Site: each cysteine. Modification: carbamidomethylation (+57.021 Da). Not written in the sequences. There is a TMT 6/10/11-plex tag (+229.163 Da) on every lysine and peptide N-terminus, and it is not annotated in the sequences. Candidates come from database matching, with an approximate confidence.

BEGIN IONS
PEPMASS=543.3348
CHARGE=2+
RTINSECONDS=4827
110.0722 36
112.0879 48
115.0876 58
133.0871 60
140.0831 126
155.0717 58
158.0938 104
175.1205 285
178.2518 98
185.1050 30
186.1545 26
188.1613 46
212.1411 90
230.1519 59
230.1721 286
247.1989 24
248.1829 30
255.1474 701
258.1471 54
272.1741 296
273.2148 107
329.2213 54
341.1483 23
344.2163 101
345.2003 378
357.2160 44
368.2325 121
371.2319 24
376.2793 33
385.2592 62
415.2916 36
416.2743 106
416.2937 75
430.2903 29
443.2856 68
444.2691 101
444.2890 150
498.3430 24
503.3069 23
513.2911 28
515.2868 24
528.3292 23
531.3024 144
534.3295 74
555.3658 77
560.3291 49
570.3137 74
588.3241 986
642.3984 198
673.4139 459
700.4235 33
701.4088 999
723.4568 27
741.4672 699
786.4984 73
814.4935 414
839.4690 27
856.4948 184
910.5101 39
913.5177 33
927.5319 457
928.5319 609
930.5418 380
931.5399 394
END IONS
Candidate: DVSGILPR
Certainty: almost certain
Modifications: only the fixed ones | Precursor mass error: +9.8 ppm | Intensity explained: 66% | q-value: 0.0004 | Protein match: ATP-dependent 6-phosphofructokinase (pfkA, B8FUE2) | Residues: 70-77 | Species: Desulfitobacterium hafniense | Order not fixed by the main ion series: none
Explained peaks:
112.09 R-NH3 immonium
158.09 y1-NH3
175.12 y1
230.17 intact tag
255.15 y2-NH3
258.15 internal-SGI
272.17 y2
345.20 b1
357.22 internal-VSGI
368.23 y3-NH3
371.23 internal-SGIL
385.26 y3
416.27 a2
444.27 b2
498.34 y4
503.31 a3
513.29 b3-H2O
531.30 b3
534.33 precursor-H2O++
555.37 y5
560.33 a4
570.31 b4-H2O
588.32 b4
642.40 y6
673.41 a5
701.41 b5
723.46 y7-H2O
741.47 y7
786.50 a6
814.49 b6

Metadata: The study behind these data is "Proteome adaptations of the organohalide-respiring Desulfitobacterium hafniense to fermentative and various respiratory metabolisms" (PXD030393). The sample material stems from Desulfitobacterium hafniense DCB-2. Sample conditions: strain: DCB-2; material: cells; extract: OFF-Gel peptide fraction; fraction: 04. Peptides were generated by digestion with trypsin. Mass spectrometer Orbitrap Fusion Lumos, fragmentation HCD.